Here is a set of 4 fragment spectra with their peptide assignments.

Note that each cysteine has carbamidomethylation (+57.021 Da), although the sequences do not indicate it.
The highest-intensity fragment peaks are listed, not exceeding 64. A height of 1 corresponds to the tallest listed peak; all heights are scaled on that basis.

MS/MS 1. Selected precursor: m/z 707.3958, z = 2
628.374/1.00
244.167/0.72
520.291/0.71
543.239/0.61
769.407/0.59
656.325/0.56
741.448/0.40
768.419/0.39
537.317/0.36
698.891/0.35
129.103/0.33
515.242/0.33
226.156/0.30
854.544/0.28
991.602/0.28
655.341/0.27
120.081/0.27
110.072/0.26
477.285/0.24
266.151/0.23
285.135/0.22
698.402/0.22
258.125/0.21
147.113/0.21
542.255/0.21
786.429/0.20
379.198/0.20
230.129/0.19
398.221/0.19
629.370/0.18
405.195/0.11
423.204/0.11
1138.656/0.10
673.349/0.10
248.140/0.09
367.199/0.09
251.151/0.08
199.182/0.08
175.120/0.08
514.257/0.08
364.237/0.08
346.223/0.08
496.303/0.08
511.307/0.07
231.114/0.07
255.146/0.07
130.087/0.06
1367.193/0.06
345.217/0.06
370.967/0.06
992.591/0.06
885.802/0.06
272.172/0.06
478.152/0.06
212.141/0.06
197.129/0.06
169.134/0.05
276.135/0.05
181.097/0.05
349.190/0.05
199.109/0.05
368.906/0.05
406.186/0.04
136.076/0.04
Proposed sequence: QFFHLIPVSTPK
Confidence: 90%
Cleavages seen: 8 of 11
Residues the ladder does not order: Q1-F2, P7-S9
Fragment assignments:
110.072  immonium H
120.081  immonium F
129.103  y1-H2O
130.087  y1-NH3
147.113  y1
169.134  PV-CO internal
181.097  TP-H2O internal
197.129  PV internal
199.109  TP internal
226.156  y2-H2O
244.167  y2
248.140  a2
251.151  HL internal
258.125  b2-H2O
276.135  b2
285.135  FH internal
345.217  y3
364.237  HLI internal
398.221  FHL internal
405.195  b3-H2O
423.204  b3
496.303  y9(2+)
511.307  FHLI internal
542.255  b4-H2O
543.239  b4-NH3
628.374  y6
655.341  b5-H2O
656.325  b5-NH3
673.349  b5
698.402  p-H2O(2+)
698.891  p-NH3(2+)
741.448  y7
768.419  b6-H2O
769.407  b6-NH3
786.429  b6
854.544  y8
991.602  y9
1138.656  y10

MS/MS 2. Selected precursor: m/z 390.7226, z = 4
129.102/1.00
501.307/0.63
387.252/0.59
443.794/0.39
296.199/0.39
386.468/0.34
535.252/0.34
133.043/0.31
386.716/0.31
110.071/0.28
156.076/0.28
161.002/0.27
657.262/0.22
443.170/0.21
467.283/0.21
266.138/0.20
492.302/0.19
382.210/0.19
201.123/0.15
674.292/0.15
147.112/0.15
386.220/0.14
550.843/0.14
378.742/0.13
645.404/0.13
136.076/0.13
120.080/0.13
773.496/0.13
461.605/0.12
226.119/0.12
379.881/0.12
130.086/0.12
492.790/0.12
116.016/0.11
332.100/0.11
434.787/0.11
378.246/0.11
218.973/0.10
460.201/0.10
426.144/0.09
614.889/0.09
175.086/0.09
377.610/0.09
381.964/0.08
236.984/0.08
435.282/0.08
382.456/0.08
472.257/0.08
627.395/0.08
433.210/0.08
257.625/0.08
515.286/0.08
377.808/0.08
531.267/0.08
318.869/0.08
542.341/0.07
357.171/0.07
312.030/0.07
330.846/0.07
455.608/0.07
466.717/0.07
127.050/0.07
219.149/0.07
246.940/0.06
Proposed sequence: CGNKVDIKDRKVK
Confidence: 99%
Cleavages seen: 8 of 12
Residues the ladder does not order: G2-N3, D9-V12
Fragment assignments:
129.102  y1-H2O
130.086  y1-NH3
133.043  a1
147.112  y1
296.199  y7(3+)
332.100  b3
378.246  y6-H2O(2+)
378.742  y6-NH3(2+)
386.220  p-H2O(4+)
386.468  p-NH3(4+)
386.716  p-NH3(4+)+i
387.252  y6(2+)
434.787  y7-H2O(2+)
435.282  y7-NH3(2+)
443.170  b4-NH3
443.794  y7(2+)
460.201  b4
467.283  y12(3+)
492.302  y8-H2O(2+)
492.790  y8-NH3(2+)
501.307  y8(2+)
550.843  y9(2+)
614.889  y10(2+)
627.395  y5-H2O
645.404  y5
657.262  b6-NH3
674.292  b6
773.496  y6

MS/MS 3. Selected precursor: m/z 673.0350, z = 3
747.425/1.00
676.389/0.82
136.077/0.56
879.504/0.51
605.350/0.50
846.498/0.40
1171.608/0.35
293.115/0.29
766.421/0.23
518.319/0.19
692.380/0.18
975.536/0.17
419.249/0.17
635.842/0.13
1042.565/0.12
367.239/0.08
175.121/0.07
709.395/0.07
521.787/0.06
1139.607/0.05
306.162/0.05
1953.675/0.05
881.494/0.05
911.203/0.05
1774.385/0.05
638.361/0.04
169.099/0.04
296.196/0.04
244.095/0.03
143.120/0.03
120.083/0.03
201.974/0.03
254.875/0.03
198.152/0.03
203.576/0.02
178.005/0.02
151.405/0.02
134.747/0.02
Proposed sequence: APVVADGVGLYEVAASVIMR
Confidence: 99%
Cleavages seen: 14 of 19
Residues the ladder does not order: A1-P2, A5-V8
Fragment assignments:
136.077  immonium Y
169.099  b2
175.121  y1
244.095  ADG internal
293.115  YE internal
306.162  y2
367.239  b4
419.249  y3
518.319  y4
605.350  y5
676.389  y6
709.395  b8
747.425  y7
766.421  b9
846.498  y8
879.504  b10
975.536  y9
1042.565  b11
1171.608  b12

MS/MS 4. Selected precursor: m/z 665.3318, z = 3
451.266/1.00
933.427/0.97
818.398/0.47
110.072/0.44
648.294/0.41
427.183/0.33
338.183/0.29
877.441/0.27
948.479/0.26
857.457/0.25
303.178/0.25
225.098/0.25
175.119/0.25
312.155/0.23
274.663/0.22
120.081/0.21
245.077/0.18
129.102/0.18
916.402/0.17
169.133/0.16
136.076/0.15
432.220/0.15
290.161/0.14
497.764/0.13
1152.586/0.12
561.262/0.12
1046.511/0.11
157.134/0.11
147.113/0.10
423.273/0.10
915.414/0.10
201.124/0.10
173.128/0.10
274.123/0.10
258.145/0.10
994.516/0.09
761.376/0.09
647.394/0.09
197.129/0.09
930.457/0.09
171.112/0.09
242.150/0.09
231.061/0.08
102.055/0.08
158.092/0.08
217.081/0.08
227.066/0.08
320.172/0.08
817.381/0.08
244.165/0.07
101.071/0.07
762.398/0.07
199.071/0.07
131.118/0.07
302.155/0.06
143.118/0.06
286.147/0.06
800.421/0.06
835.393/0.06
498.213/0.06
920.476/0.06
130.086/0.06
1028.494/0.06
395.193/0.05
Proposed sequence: HSLLPVDDAIN(deam)GLSEEQR
Confidence: 99%
Cleavages seen: 15 of 17
Residues the ladder does not order: H1-S2
Fragment assignments:
101.071  immonium Q
102.055  immonium E
110.072  immonium H
143.118  GL-CO internal
158.092  y1-NH3
169.133  PV-CO internal
171.112  GL internal
173.128  SL-CO internal
175.119  y1
197.129  PV internal
199.071  SE-H2O internal
201.124  SL internal
217.081  SE internal
225.098  b2
231.061  DD internal
258.145  GLS internal
274.663  b5(2+)
303.178  y2
312.155  PVD internal
320.172  b3-H2O
338.183  b3
423.273  a4
427.183  PVDD internal
432.220  y3
451.266  b4
561.262  y4
647.394  b6
648.294  y5
761.376  y6
818.398  y7
877.441  b8
915.414  y8-H2O
916.402  y8-NH3
933.427  y8
948.479  b9
1028.494  y9-H2O
1046.511  y9

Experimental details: The sample comes from Homo sapiens. The data were collected using HCD fragmentation.